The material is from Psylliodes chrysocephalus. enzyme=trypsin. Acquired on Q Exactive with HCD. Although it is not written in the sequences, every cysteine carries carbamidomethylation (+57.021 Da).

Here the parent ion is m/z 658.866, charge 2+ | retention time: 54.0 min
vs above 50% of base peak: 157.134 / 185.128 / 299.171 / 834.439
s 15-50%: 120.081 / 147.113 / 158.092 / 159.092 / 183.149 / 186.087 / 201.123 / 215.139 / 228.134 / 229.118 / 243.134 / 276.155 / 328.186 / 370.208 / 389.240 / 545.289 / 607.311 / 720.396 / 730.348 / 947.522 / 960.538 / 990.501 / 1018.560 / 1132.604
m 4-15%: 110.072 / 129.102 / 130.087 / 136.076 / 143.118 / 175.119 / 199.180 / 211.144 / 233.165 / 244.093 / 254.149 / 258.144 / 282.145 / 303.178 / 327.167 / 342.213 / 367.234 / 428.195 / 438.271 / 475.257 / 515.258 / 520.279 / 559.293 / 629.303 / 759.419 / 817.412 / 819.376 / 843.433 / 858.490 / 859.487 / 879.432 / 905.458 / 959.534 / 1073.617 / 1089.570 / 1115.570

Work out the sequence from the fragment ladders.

The precursor appears at m/z 658.866 with charge 2+; its neutral mass is 1315.717 Da.

y series (read from the C-terminus; start 19.018, water plus a proton):
y1 147.113: +128.095 = K
y2 276.155: +129.042 = E
y3 389.240: +113.085 = L/I
y4 520.279: +131.039 = M
y5 607.311: +87.032 = S
y6 720.396: +113.085 = L/I
y7 834.439: +114.043 = N
y8 947.522: +113.083 = L/I
y9 1018.560: +71.038 = A
y10 1132.604: +114.044 = N
Mass difference, last y ion to MH+: 184.12 = a gap that may be A + L/I (this step gives no order)

b ladder, starting at 1.007 for a proton, read from the N-terminus:
b2 185.128: +184.121 = a gap that may be A + L/I (this step gives no order)
b3 299.171: +114.043 = N
b4 370.208: +71.037 = A

The steps fix [184.121 Da]NALNLSMLEK, where a mass stands for residues that they leave open. Mass does not tell L from I, so L stands for either.

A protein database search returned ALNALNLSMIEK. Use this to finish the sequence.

The gap of 184.121 is AL, calculated 184.121.
Peptide mass: 1315.717 Da (calculated).

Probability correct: 0.99
Annotation: 147.113: y1, 276.155: y2, 389.240: y3, 520.279: y4, 607.311: y5, 720.396: y6, 834.439: y7, 947.522: y8, 1018.560: y9, 1132.604: y10, 185.128: b2, 299.171: b3, 370.208: b4, 129.102: y1-H2O, 130.087: y1-NH3, 258.144: y2-H2O, 817.412: y7-NH3, 1115.570: y10-NH3, 282.145: b3-NH3, 157.134: a2, 342.213: a4, 158.092: int. NA-CO, 186.087: int. NA, 201.123: int. LS, 215.139: int. IE-CO, 228.134: int. LN, 243.134: int. IE